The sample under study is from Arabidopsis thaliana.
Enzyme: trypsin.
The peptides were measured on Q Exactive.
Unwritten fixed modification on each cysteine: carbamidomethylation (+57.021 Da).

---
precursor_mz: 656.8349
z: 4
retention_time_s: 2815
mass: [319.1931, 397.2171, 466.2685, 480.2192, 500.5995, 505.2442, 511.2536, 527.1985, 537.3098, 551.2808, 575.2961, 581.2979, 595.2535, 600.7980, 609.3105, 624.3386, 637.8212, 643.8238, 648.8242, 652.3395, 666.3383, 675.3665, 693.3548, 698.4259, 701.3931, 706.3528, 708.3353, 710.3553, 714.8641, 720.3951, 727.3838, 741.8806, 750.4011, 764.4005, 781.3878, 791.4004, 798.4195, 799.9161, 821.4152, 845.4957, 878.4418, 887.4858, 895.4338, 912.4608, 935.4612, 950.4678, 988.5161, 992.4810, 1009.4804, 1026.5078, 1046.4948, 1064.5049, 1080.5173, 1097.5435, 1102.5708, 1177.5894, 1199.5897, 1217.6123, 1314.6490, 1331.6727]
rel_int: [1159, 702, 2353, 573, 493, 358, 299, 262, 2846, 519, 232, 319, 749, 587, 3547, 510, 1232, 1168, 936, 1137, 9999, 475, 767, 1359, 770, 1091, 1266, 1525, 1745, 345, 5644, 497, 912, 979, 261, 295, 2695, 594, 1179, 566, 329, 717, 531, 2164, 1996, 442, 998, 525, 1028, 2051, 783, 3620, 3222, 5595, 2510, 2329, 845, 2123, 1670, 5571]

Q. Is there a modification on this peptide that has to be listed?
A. Yes: oxidation to kynurenine on W19.

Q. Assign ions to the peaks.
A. 466.2685 is y4, 537.3098 is y5 +A, 727.3838 is y6 +W(+3.99), 798.4195 is y7 +A, 912.4608 is y8 +N, 1026.5078 is y9 +N, 1097.5435 is y10 +A, 511.2536 is b5, 624.3386 is b6 +L, 1217.6123 is b11, 609.3105 is b11++, 1331.6727 is b12 +N, 666.3383 is b12++, 714.8641 is b13++ +P, 764.4005 is b14++ +V, 799.9161 is b15++ +A, 710.3553 is y6-NH3, 781.3878 is y7-NH3, 895.4338 is y8-NH3, 1009.4804 is y9-NH3, 505.2442 is y9-NH3++, 1080.5173 is y10-NH3, 878.4418 is y16-NH3++, 935.4612 is y17-H2O++, 992.4810 is y18-NH3++, 720.3951 is b7-NH3, 600.7980 is b11-NH3++, 1314.6490 is b12-NH3, 706.3528 is b13-NH3++, 791.4004 is b15-NH3++, 652.3395 is precursor-H2O++++, 480.2192 is internal HLDN

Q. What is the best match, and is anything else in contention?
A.
* GPLENLLDHLDNPVANNAW(+3.99)AFATK | 90%

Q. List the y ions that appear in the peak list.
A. y4, y5, y6, y7, y8, y9 and y10.

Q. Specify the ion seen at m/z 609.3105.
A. m/z 609.3105 is identified as b11++, representing the first 11 residues (GPLENLLDHLD), charge 2+.

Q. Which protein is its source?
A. Chlorophyll a-b binding protein 3, chloroplastic (LHCB3, Q9S7M0), residues 237 to 260.